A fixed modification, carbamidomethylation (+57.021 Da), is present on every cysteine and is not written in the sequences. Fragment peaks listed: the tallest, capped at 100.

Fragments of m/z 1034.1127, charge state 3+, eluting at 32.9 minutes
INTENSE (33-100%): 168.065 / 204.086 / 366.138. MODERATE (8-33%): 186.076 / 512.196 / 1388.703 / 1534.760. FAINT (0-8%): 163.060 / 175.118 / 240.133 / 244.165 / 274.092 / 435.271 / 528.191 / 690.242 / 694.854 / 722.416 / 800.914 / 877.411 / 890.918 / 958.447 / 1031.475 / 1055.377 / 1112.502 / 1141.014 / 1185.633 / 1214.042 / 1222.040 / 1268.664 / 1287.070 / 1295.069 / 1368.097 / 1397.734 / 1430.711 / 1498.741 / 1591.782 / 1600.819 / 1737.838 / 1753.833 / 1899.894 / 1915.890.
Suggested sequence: SYNVTSVLFR, glycosylated (about 1915 Da of glycan, composition uncertain) - probable
Labelled peaks:
HexNAc-2H2O: 168.065
y1: 175.118
HexNAc-H2O: 186.076
HexNAc: 204.086
HexHexNAc: 366.138
y3: 435.271
HexHexNAcFuc: 512.196
Hex2HexNAc: 528.191
Y1^2+: 694.854
y6: 722.416
Y3^2+: 877.411
Y4^2+: 958.447
Y0: 1185.633
Y1: 1388.703
Y1+Fuc: 1534.760
Y2: 1591.782
Y2+Fuc: 1737.838
Y3: 1753.833
Y4: 1915.890

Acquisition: Digested with trypsin. The fragmentation method was HCD.